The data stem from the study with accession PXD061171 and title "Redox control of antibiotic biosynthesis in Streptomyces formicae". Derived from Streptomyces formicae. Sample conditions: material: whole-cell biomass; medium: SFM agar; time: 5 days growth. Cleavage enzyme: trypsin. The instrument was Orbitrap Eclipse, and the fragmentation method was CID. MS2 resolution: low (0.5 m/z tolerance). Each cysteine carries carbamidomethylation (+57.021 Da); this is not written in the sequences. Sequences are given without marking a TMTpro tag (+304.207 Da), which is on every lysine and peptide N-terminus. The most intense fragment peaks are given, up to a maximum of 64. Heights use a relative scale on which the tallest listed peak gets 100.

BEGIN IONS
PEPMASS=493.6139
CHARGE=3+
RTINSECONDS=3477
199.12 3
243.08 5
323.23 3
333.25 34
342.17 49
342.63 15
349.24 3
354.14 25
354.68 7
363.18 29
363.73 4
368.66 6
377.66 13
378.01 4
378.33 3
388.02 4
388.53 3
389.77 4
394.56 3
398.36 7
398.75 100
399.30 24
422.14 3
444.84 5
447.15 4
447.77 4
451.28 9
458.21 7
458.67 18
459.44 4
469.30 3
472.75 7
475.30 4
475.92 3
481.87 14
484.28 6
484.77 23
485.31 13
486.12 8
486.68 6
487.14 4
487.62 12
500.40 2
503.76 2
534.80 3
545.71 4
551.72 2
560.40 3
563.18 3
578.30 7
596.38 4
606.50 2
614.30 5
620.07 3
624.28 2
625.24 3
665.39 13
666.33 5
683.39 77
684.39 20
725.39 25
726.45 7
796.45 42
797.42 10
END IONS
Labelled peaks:
y5 485.31
y7 683.39
y7(2+) 342.17
y8(2+) 377.66
y9(2+) 451.28
b3 578.30
b4 725.39
b4(2+) 363.18
b5 796.45
b5(2+) 398.75
y7-H2O 665.39
y7-H2O(2+) 333.25
p-H2O(3+) 487.62
y7 13C 684.39
b4 13C 726.45
b5 13C 797.42
Shortlist: {"TATFAPTPGVGR": "90%"}
PTMs: only the fixed ones
Calculated mass: 1477.8214 Da
Explained intensity: 61%
Bonds covered: 4 of 11
Precursor neutral mass: 1477.820 Da
Order not fixed by the main ion series: T1-T3, P6-T7, P8-R12